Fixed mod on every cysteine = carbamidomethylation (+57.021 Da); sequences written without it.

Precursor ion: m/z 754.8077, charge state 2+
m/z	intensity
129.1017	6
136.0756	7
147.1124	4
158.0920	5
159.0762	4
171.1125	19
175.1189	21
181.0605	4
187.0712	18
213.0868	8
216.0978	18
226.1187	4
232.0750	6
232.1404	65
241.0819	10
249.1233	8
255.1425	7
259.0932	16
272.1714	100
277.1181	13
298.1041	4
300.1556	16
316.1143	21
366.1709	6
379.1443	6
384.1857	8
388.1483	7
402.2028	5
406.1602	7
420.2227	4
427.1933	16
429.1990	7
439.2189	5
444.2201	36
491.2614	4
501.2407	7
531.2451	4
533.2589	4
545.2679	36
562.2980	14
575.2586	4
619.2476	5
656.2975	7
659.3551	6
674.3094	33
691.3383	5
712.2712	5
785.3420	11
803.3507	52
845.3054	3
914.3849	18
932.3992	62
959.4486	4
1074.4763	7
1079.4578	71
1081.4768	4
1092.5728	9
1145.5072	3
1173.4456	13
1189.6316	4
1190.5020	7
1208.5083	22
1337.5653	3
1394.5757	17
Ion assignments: 175.1189 (y(1) +R); 272.1714 (y(2) +P); 501.2407 (y(4) +ND); 232.0750 (b(2) +AC); 379.1443 (b(3) +F); 158.0920 (y(1)-NH3); 255.1425 (y(2)-NH3); 845.3054 (b(7)-CH4SO); 1173.4456 (b(10)-CH4SO)
Putative IDs:
- ACFM(+15.99)HMDVNDPR, 45%
- ACFMHM(+15.99)DVNDPR, 45%
Measured neutral mass: 1507.601 Da
Another precursor seems to contribute: LGEEFEEETPDGR (2+, m/z 754.33): 171.1125 (b(2)); 232.1404 (y(2)); 300.1556 (b(3)); 429.1990 (b(4)); 444.2201 (y(4)); 545.2679 (y(5)); 674.3094 (y(6)); 803.3507 (y(7)); 932.3992 (y(8)); 1079.4578 (y(9)); 1208.5083 (y(10)); 1394.5757 (y(12))

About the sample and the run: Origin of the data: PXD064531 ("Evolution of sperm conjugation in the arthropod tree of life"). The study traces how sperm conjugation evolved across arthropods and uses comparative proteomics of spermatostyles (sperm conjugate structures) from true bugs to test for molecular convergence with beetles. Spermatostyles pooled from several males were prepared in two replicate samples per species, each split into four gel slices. enzyme=trypsin. Instrument | Orbitrap Fusion Lumos.